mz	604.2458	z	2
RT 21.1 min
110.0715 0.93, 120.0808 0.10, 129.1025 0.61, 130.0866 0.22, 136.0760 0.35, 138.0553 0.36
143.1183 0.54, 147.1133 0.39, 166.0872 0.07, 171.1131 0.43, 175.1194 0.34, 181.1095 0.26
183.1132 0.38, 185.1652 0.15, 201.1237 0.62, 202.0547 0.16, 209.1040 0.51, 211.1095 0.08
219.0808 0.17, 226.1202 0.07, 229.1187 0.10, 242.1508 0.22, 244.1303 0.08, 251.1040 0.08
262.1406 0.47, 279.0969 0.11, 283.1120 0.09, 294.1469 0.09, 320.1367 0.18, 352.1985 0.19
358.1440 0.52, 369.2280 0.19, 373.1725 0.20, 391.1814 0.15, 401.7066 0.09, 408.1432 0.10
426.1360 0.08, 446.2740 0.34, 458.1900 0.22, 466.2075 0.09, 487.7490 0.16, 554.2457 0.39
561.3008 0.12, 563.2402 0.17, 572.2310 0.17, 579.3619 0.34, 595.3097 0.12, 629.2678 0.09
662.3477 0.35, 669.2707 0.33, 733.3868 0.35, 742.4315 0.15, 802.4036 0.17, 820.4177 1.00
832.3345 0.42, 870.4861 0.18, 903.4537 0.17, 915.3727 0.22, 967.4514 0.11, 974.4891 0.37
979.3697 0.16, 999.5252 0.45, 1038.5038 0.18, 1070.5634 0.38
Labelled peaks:
y1 +K: 147.1133
y2 +D: 262.1406
y3 +E: 391.1814
y4 +Y: 554.2457
y5 +D: 669.2707
y6 +Y: 832.3345
y7 +M[Oxidation]: 979.3697
b2 +EV: 229.1187
y1-H2O: 129.1025
y1-NH3: 130.0866
y2-H2O: 244.1303
y3-H2O: 373.1725
y7-CH4SO: 915.3727
b2-H2O: 211.1095
b3-H2O: 358.1440
a2: 201.1237
internal DYE: 408.1432
internal M[Oxidation]YD: 426.1360
imm. Y: 136.0760
Rank 1: EVM[Oxidation]YDYEDK
ID confidence: near certain, 99%
Modified residues: oxidation on M3; Formula: C52H74N10O21S; Mass error: +1.6 ppm; Bonds covered: 7 of 8; Neutral mass: 1206.477 Da
Probable co-eluting peptide: AVAM[Oxidation]SATDGLTR (2+, m/z 604.80): b2 171.1131, y1 175.1194, b3 242.1508, y4 446.2740, y5 561.3008, y6 662.3477, y7 733.3868, y8 820.4177, y9 967.4514

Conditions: Enzymatic digestion was performed using trypsin. Ions fragmented via HCD.